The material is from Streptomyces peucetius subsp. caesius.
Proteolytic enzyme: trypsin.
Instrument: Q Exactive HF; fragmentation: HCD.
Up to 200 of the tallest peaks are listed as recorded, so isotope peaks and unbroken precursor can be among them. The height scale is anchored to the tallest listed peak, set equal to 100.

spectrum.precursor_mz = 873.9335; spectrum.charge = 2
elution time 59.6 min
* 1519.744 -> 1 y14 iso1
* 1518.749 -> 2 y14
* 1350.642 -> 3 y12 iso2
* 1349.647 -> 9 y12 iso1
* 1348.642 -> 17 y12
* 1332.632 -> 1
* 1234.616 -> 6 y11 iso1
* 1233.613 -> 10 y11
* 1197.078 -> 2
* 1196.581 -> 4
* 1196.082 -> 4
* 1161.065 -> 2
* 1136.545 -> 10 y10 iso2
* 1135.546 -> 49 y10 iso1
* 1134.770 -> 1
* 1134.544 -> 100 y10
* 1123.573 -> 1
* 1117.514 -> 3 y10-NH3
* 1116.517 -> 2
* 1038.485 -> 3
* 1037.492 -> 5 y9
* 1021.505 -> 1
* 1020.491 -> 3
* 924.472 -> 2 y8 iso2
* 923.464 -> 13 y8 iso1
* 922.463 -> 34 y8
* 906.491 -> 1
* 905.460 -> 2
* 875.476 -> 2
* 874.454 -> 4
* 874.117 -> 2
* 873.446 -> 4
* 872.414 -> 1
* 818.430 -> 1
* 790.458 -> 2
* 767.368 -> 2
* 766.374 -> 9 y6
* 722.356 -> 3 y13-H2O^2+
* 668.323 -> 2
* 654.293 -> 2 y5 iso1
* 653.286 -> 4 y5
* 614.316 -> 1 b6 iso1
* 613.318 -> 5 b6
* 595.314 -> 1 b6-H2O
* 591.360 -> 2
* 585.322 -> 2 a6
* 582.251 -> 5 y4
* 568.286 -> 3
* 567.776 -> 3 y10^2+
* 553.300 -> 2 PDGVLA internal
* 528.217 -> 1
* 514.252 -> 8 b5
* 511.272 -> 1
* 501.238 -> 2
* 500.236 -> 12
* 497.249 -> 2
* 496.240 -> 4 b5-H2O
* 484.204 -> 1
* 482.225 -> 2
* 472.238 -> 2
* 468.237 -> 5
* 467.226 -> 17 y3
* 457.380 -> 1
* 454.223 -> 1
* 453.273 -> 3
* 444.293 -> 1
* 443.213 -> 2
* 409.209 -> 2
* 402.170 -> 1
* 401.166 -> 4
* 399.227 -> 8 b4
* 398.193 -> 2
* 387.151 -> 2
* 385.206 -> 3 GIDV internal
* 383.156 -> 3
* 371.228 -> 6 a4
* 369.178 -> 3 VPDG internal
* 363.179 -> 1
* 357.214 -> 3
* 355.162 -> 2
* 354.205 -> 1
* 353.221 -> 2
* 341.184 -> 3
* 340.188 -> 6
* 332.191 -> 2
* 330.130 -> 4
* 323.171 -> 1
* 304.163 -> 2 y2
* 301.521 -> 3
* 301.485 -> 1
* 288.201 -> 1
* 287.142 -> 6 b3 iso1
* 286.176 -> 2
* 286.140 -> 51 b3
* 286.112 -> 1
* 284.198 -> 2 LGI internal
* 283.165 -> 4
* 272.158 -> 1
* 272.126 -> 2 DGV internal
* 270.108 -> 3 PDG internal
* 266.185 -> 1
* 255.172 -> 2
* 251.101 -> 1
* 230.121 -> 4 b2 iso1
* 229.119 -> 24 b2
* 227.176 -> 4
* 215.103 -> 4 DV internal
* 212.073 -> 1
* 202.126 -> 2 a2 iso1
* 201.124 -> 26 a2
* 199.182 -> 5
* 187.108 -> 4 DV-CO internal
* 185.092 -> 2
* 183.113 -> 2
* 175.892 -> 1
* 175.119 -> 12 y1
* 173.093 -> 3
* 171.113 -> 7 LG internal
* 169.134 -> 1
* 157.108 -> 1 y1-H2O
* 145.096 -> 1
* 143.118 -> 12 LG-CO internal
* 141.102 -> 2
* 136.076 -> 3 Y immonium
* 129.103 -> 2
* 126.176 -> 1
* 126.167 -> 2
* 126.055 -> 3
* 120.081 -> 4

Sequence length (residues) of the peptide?
16 residues in total.

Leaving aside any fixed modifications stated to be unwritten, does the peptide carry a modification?
No, nothing to report.

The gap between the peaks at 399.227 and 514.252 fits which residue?
Taking the difference yields 115.025, in agreement with aspartate (D), residue mass 115.027.

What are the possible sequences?
1. DLGIDVPDGVLADYER, 0.99

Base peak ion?
The ion y10 gives the peak at m/z 1134.544; it corresponds to the last 10 residues (PDGVLADYER), charge 1+.

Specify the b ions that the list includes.
b2, b3, b4, b5 and b6.